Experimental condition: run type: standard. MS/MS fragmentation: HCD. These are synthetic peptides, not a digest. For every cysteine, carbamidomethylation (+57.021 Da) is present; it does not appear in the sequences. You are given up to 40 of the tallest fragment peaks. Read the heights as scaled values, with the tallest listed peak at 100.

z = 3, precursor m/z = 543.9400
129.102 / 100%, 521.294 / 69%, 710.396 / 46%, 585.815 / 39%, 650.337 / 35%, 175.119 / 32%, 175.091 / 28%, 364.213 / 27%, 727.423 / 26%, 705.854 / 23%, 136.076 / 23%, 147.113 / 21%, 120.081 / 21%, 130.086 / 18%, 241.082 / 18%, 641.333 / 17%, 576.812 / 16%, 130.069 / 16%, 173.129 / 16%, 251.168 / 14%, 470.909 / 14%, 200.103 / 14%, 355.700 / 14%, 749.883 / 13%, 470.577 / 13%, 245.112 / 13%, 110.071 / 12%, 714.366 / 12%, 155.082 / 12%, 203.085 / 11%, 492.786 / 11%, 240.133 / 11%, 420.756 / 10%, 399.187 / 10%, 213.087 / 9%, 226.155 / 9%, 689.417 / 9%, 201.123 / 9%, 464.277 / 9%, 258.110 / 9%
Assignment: MAQEEGGSLPEVRAR (confidence 0.99)
Modifications: none; Elemental formula: C66H112N22O24S; Theoretical neutral mass: 1628.7941 Da; Matched intensity: 60%; Neutral mass: 1628.798 Da
Interpreted peaks: {"internal SL-CO": 173.129, "a2": 175.091, "y1": 175.119, "internal AQ": 200.103, "internal SL": 201.123, "b2": 203.085, "y4++": 251.168, "internal QE": 258.110, "y6-NH3++": 355.700, "y6++": 364.213, "y7++": 420.756, "y8++": 464.277, "y9++": 492.786, "y10++": 521.294, "y11-H2O++": 576.812, "y11++": 585.815, "y12-H2O++": 641.333, "y12++": 650.337, "y13-NH3++": 705.854, "y6-NH3": 710.396, "y13++": 714.366, "y6": 727.423, "y14++": 749.883}